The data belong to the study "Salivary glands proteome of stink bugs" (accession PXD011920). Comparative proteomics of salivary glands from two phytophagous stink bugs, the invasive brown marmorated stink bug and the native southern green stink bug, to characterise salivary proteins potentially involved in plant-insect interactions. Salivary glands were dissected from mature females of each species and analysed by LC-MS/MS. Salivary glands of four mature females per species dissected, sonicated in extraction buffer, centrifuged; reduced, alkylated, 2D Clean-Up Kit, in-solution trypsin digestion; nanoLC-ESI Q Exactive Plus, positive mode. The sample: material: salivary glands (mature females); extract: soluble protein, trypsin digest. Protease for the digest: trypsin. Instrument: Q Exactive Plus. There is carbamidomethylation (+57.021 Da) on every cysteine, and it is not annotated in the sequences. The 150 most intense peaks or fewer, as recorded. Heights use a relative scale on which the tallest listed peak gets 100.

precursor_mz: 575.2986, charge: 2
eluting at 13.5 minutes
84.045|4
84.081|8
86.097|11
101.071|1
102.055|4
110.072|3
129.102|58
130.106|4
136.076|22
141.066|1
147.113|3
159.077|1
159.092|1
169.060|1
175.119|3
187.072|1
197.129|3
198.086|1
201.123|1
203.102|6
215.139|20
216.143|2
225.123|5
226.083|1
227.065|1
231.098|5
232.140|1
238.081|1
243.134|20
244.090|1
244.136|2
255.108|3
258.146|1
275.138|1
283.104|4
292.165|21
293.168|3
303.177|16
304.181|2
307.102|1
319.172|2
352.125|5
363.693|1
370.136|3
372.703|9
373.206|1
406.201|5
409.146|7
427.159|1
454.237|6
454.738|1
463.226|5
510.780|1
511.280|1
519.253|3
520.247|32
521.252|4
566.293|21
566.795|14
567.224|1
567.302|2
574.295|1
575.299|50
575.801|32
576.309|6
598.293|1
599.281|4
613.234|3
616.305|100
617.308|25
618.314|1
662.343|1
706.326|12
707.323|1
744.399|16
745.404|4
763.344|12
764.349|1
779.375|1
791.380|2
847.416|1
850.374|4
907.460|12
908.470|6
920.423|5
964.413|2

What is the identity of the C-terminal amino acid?
It is arginine (R).

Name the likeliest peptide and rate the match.
EIYKPSEQR
Confidence: 99%
Could also be: none

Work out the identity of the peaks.
- y5, 616.305
- p 2+, 575.299
- p 2+ isotope, 575.801
- y5 isotope, 617.308
- immonium Y, 136.076
- p-H2O 2+, 566.293
- YK internal, 292.165
- b2, 243.134
- a2, 215.139
- y6, 744.399
- y2, 303.177
- p-H2O 2+ isotope, 566.795
- y7, 907.460
- immonium L/I, 86.097
- y6 2+, 372.703
- immonium K-NH3, 84.081
- y7 isotope, 908.470
- y7 2+, 454.237
- b2-H2O, 225.123
- b3, 406.201
- immonium E-H2O, 84.045
- y6 isotope, 745.404
- y5-NH3, 599.281
- a1, 102.055
- y1, 175.119
- y4, 519.253
- YK internal isotope, 293.168
- b2 isotope, 244.136
- p-H2O 2+ 2nd isotope, 567.302
- y2 isotope, 304.181
- a2 isotope, 216.143
- b7, 847.416
- y8 2+, 510.780
- y6 2+ isotope, 373.206
- y5 2nd isotope, 618.314
- y5-H2O, 598.293
- y7 2+ isotope, 454.738
- y8 2+ isotope, 511.280
- y6-H2O 2+, 363.693
- immonium Q, 101.071

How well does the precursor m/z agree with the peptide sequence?
By calculation the m/z is 575.2986, which means an error of +0.1 ppm.

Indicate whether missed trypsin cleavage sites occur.
No.

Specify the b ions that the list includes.
b2, b3 and b7.